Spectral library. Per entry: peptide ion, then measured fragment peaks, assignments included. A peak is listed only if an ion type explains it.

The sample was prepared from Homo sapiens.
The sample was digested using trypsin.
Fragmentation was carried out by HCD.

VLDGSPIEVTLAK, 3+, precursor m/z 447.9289
[
- 102.055 ... 29 "imm(E)"
- 129.103 ... 53 "y1-18"
- 130.087 ... 29 "y1-17"
- 147.113 ... 57 "y1"
- 173.057 ... 9 "int. DG"
- 183.150 ... 39 "int. PI-28"
- 185.165 ... 99 "a2"
- 187.145 ... 18 "int. TL-28"
- 197.129 ... 15 "int. TL-18"
- 200.140 ... 8 "y2-18"
- 201.124 ... 31 "y2-17"
- 211.145 ... 20 "int. PI"
- 213.160 ... 32 "b2"
- 215.140 ... 17 "int. TL"
- 218.151 ... 69 "y2"
- 229.119 ... 17 "int. LD"
- 242.078 ... 16 "int. DGS-18"
- 260.088 ... 15 "int. DGS"
- 286.141 ... 7 "int. LDG"
- 312.158 ... 34 "int. EVT-18"
- 330.167 ... 15 "int. EVT"
- 331.236 ... 27 "y3"
- 340.189 ... 14 "int. PIE"
- 432.282 ... 39 "y4"
- 435.768 ... 17 "y8^2"
- 443.251 ... 7 "int. IEVT"
- 444.249 ... 15 "a5"
- 454.228 ... 30 "b5-18"
- 472.240 ... 29 "b5"
- 531.354 ... 42 "y5"
- 551.283 ... 8 "b6-18"
- 569.296 ... 24 "b6"
- 642.383 ... 21 "y6-18"
- 660.395 ... 100 "y6"
- 773.478 ... 20 "y7"
- 870.522 ... 17 "y8"
]
Certainty: confident, 99%

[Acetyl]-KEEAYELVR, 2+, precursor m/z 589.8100
[
- 136.076 ... 11 "imm(Y)"
- 143.119 ... 10 "a1"
- 175.120 ... 21 "y1"
- 272.162 ... 39 "a2"
- 274.190 ... 6 "y2"
- 282.146 ... 21 "b2-18"
- 300.157 ... 26 "b2"
- 387.273 ... 12 "y3"
- 429.201 ... 13 "b3"
- 500.238 ... 2 "b4"
- 516.316 ... 15 "y4"
- 679.383 ... 27 "y5"
- 750.417 ... 39 "y6"
- 861.451 ... 13 "y7-18"
- 879.461 ... 100 "y7"
- 990.486 ... 12 "y8-18"
- 1008.507 ... 36 "y8"
]
Certainty: probable, 90%
Alternatives: K[Acetyl]EEAYELVR, unlikely, 5%